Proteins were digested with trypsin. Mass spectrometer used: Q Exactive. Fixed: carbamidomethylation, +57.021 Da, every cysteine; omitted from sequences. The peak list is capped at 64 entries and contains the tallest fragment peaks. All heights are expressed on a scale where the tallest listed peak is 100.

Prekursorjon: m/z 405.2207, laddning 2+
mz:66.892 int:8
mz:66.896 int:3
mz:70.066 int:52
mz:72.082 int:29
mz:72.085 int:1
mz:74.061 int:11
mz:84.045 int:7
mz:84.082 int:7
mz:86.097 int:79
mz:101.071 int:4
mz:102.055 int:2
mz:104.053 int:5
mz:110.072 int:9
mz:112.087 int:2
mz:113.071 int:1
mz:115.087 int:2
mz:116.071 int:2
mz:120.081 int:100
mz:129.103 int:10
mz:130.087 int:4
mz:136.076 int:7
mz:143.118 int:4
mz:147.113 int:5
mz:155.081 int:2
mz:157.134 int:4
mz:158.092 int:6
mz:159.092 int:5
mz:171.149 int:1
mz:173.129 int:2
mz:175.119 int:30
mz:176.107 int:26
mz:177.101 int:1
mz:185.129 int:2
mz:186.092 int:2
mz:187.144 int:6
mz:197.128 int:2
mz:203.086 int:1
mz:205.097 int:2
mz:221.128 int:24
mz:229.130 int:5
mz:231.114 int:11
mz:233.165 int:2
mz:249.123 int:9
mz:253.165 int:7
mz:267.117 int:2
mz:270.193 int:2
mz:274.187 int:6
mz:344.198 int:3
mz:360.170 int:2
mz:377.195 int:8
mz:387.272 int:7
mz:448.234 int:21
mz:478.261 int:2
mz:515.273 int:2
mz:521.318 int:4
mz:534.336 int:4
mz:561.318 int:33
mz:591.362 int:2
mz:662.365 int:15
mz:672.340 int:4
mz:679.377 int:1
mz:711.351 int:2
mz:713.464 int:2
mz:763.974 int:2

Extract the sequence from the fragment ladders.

The precursor's neutral mass is 808.427 Da, given m/z 405.2207 and charge 2+.

y series, reading in from the C-terminus, initial value water plus a proton (19.018):
y1 175.119: +156.101 = R
y3 377.195: +202.076 = a gap consistent with A + M, or D + S, or T + T
y4 448.234: +71.039 = A
y5 561.318: +113.084 = L/I
y6 662.365: +101.047 = T
End of the y ladder to MH+: 147.07 = F

From these steps alone: FTLA{202.076}R. L stands for leucine or isoleucine, which have the same mass.

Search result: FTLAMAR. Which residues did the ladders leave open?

202.076 Da is MA, whose residues add up to 202.078.
Calculated mass 808.427 Da; observed 808.427 Da.

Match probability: 99%
Peaks accounted for: immonium T = 74.061, immonium L/I = 86.097, immonium M = 104.053, immonium R-NH3 = 112.087, immonium F = 120.081, internal-LA-CO = 157.134, y1-NH3 = 158.092, y1 = 175.119, internal-LA = 185.129, internal-AM = 203.086, a2 = 221.128, y2-NH3 = 229.130, b2-H2O = 231.114, b2 = 249.123, b3-H2O = 344.198, y3-NH3 = 360.170, y3 = 377.195, y4 = 448.234, y5 = 561.318, y6 = 662.365
Another precursor seems to contribute: LRPPGTGFIVR, charge 3, m/z 404.91; its peaks: b2 = 270.193, y2 = 274.187, y3 = 387.272, b5 = 521.318, y4 = 534.336, y5 = 591.362